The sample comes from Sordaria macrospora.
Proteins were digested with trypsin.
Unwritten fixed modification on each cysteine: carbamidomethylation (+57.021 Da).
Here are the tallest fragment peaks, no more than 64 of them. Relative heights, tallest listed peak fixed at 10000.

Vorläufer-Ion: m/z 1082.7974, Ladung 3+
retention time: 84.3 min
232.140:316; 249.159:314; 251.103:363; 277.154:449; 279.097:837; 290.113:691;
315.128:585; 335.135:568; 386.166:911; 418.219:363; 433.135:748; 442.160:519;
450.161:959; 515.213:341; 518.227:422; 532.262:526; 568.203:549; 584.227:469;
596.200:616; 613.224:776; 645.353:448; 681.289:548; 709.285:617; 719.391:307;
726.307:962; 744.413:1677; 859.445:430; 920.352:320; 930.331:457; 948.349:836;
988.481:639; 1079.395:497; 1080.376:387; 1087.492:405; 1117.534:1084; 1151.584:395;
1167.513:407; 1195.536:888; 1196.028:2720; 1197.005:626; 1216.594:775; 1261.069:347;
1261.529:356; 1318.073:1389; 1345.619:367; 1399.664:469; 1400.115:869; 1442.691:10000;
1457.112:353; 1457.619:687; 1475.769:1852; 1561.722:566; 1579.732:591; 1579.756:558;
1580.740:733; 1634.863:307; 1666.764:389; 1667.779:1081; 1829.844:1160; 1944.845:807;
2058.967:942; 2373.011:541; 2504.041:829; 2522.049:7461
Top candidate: GNYDYLMGCDLDYSHPEVEEDVLNWGR
Confidence in the match: 99%
Lower-ranked matches: none
Modifications: only the fixed ones
Molecular formula: C141H200N36O49S2
Calculated monoisotopic mass: 3245.3706 Da
Mass error: -0.1 ppm
Species: Sordaria macrospora
Observed mass: 3245.370 Da
Residues whose order the peaks leave open: G1-Y3, M7-D12, P16-E17, G26-R27
Ions assigned: y2 at 232.14, y3 at 418.22, y4 at 532.26, y5 at 645.35, y6 at 744.41, y7 at 859.45, y8 at 988.48, y9 at 1117.53, y10 at 1216.59, y12 at 1442.69, y13 at 1579.76, y14 at 1666.76, y15 at 1829.84, b3 at 335.14, b4 at 450.16, b5 at 613.22, b6 at 726.31, y13-H2O at 1561.72, y20-NH3 at 2373.01, y21-NH3 at 2504.04, b4-NH3 at 433.14, b5-NH3 at 596.20, b6-NH3 at 709.29, int(YL-CO) at 249.16, int(YS) at 251.10, int(YL) at 277.15, int(YD) at 279.10, int(YDY) at 442.16